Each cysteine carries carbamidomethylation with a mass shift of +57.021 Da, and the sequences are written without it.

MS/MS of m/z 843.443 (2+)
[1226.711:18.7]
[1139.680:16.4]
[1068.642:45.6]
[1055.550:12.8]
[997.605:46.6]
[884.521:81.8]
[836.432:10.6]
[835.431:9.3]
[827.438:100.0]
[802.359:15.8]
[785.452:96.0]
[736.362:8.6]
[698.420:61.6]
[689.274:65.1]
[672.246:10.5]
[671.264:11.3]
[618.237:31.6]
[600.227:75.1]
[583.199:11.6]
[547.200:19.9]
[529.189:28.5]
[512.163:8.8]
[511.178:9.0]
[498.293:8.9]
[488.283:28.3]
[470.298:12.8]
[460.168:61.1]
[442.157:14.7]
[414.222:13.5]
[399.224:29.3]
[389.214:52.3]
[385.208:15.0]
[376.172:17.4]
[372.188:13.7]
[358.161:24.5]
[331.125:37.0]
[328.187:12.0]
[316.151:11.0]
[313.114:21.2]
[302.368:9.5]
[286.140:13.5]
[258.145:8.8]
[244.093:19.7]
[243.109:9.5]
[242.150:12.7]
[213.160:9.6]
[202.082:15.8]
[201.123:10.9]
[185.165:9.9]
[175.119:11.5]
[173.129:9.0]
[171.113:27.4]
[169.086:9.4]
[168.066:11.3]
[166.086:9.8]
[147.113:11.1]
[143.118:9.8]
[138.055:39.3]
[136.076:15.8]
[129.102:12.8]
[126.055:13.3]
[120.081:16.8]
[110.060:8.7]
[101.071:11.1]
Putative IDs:
1) [+42.0106]-SSNESAAIVSPIVNQK [98%]
PTMs: acetylation on the N-terminus | Calculated mass: 1684.8632 Da | Intensity explained: 64% | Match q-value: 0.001
Marked peaks:
[1226.711:18.7] "y(12)"
[1139.680:16.4] "y(11)"
[1068.642:45.6] "y(10)"
[1055.550:12.8] "none"
[997.605:46.6] "y(9)"
[884.521:81.8] "y(8)"
[836.432:10.6] "none"
[835.431:9.3] "none"
[827.438:100.0] "none"
[802.359:15.8] "b(8)"
[785.452:96.0] "y(7)"
[736.362:8.6] "none"
[698.420:61.6] "y(6)"
[689.274:65.1] "b(7)"
[672.246:10.5] "b(7)-NH3"
[671.264:11.3] "b(7)-H2O"
[618.237:31.6] "b(6)"
[600.227:75.1] "b(6)-H2O"
[583.199:11.6] "none"
[547.200:19.9] "b(5)"
[529.189:28.5] "b(5)-H2O"
[512.163:8.8] "none"
[511.178:9.0] "none"
[498.293:8.9] "none"
[488.283:28.3] "y(4)"
[470.298:12.8] "none"
[460.168:61.1] "b(4)"
[442.157:14.7] "b(4)-H2O"
[414.222:13.5] "none"
[399.224:29.3] "none"
[389.214:52.3] "y(3)"
[385.208:15.0] "none"
[376.172:17.4] "none"
[372.188:13.7] "y(3)-NH3"
[358.161:24.5] "none"
[331.125:37.0] "b(3)"
[328.187:12.0] "none"
[316.151:11.0] "none"
[313.114:21.2] "b(3)-H2O"
[302.368:9.5] "none"
[286.140:13.5] "none"
[258.145:8.8] "y(2)-NH3"
[244.093:19.7] "internal-NE"
[243.109:9.5] "internal-NQ"
[242.150:12.7] "none"
[213.160:9.6] "internal-IV"
[202.082:15.8] "internal-SN"
[201.123:10.9] "none"
[185.165:9.9] "internal-IV-CO"
[175.119:11.5] "none"
[173.129:9.0] "none"
[171.113:27.4] "none"
[169.086:9.4] "none"
[168.066:11.3] "none"
[166.086:9.8] "none"
[147.113:11.1] "y(1)"
[143.118:9.8] "none"
[138.055:39.3] "none"
[136.076:15.8] "none"
[129.102:12.8] "y(1)-H2O"
[126.055:13.3] "none"
[120.081:16.8] "none"
[110.060:8.7] "none"
[101.071:11.1] "imm(Q)"

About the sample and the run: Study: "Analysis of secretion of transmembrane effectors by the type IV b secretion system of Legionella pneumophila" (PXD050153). Sampled organism(s): Legionella pneumophila. Proteolysis was carried out with trypsin. The spectra come from Q Exactive, and fragmentation was by HCD.